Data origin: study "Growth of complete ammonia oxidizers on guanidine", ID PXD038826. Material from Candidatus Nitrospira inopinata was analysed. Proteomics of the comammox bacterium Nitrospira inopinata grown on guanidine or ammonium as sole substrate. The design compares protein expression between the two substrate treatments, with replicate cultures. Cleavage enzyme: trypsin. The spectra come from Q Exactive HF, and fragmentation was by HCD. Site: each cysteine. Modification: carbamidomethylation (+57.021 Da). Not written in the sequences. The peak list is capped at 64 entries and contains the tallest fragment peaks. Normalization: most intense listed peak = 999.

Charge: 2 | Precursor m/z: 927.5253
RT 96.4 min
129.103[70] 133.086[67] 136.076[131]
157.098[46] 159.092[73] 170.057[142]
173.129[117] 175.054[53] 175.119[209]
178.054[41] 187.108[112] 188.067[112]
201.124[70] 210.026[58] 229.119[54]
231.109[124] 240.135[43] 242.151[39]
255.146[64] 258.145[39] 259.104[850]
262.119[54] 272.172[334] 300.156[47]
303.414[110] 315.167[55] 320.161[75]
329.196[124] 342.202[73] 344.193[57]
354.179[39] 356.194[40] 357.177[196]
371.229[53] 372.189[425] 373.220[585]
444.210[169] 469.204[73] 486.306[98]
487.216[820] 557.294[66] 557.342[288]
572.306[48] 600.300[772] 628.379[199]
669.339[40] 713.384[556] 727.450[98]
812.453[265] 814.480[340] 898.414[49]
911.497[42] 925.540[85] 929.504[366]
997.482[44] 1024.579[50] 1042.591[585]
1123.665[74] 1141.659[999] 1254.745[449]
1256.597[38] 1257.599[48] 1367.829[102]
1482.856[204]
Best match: [Carbamyl]-SGAIDLIVIDSVAALTPR 90%
Theoretical neutral mass: 1853.0258 Da | Explained intensity: 86% | Protein's organism: Candidatus Nitrospira | Precursor neutral mass: 1853.036 Da | Stretches of unproven order: S1-G2
Fragment assignments: {"170.06": "b2-H2O", "175.12": "y1", "187.11": "SV internal", "188.07": "b2", "201.12": "ID-CO internal", "229.12": "ID internal", "231.11": "a3", "240.14": "SVA-H2O internal", "242.15": "GAI internal", "255.15": "y2-NH3", "258.15": "SVA internal", "259.10": "b3", "272.17": "y2", "300.16": "AID internal", "342.20": "IDL internal", "344.19": "a4", "354.18": "b4-H2O", "356.19": "y3-NH3", "357.18": "GAID internal", "372.19": "b4", "373.22": "y3", "469.20": "b5-H2O", "486.31": "y4", "487.22": "b5", "557.34": "y5", "572.31": "a6", "600.30": "b6", "628.38": "y6", "713.38": "b7", "727.45": "y7", "812.45": "b8", "814.48": "y8", "911.50": "y9-H2O", "925.54": "b9", "929.50": "y9", "1024.58": "y10-H2O", "1042.59": "y10", "1141.66": "y11", "1254.75": "y12", "1367.83": "y13", "1482.86": "y14"}